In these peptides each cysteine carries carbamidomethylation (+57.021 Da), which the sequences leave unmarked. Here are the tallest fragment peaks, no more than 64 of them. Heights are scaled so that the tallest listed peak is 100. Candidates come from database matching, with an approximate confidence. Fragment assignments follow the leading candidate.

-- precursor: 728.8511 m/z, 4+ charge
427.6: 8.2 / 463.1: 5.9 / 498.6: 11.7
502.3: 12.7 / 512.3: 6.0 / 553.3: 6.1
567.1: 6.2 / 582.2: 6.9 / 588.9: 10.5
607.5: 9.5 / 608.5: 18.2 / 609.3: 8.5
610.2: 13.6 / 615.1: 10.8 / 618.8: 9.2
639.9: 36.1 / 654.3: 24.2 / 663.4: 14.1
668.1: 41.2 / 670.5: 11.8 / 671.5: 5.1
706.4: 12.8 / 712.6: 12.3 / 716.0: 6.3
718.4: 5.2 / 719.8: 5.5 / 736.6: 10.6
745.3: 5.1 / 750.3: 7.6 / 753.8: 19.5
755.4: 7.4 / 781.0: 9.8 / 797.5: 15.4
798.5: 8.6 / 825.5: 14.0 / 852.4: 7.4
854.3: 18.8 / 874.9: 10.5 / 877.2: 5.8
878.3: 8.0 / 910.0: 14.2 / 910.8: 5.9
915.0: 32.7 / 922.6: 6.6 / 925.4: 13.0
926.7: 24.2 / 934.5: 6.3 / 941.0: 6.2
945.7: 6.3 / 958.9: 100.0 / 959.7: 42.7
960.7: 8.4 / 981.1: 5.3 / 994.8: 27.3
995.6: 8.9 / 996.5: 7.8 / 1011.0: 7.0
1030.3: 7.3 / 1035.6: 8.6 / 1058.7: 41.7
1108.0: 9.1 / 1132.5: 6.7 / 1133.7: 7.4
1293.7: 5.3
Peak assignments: 512.3 -> y(6)-H3PO4; 553.3 -> y(5); 567.1 -> b(6)-H2O; 588.9 -> y(11)++; 607.5 -> y(18)+++; 610.2 -> y(6); 618.8 -> y(13)-H3PO4++; 639.9 -> y(19)+++; 654.3 -> y(14)-H3PO4++ or y(21)-H3PO4+++; 668.1 -> y(13)++; 670.5 -> y(8)-H3PO4 or a(7); 750.3 -> y(8)-H2O; 753.8 -> y(15)++; 781.0 -> b(17)-H2O++; 797.5 -> b(8); 798.5 -> b(8) M+1; 825.5 -> b(18)++; 854.3 -> b(9); 874.9 -> y(17)++; 915.0 -> y(28)+++; 925.4 -> b(10); 945.7 -> y(20)-H3PO4++; 958.9 -> y(19)++; 981.1 -> y(21)-H3PO4++; 994.8 -> y(20)++; 1058.7 -> y(22)++; 1293.7 -> b(14)
Sequences that fit: {"AVDLADLVGAAPAELTAASS(+79.97)KLSAGS(+79.97)GPGR": "low, 45%", "AVDLADLVGAAPAELTAASSKLS(+79.97)AGS(+79.97)GPGR": "very low, 25%", "AVDLADLVGAAPAELTAAS(+79.97)SKLSAGS(+79.97)GPGR": "very low, 20%"}
These differ only in where the modification sits.
Neutral mass: 2911.375 Da

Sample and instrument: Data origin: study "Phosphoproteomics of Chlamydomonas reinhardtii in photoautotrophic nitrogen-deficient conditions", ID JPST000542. The study asks which phosphorylation events depend on the kinase TAR1 in Chlamydomonas reinhardtii under photoautotrophic nitrogen-deficient conditions with air containing 5% CO2. Wild type, the tar1-1 mutant and a third line (C1, probably a complemented line) were sampled at 0, 0.5 and 6 h, with four replicates each, for phosphoproteomics. Conditions of this sample: organism: Chlamydomonas reinhardtii; material: cells; genotype: wild type; medium: photoautotrophic, nitrogen-deficient, air with 5% CO2. Peptides were generated by digestion with trypsin. Which instrument? LTQ Orbitrap. Low-resolution MS/MS; allow 0.5 m/z on fragment masses.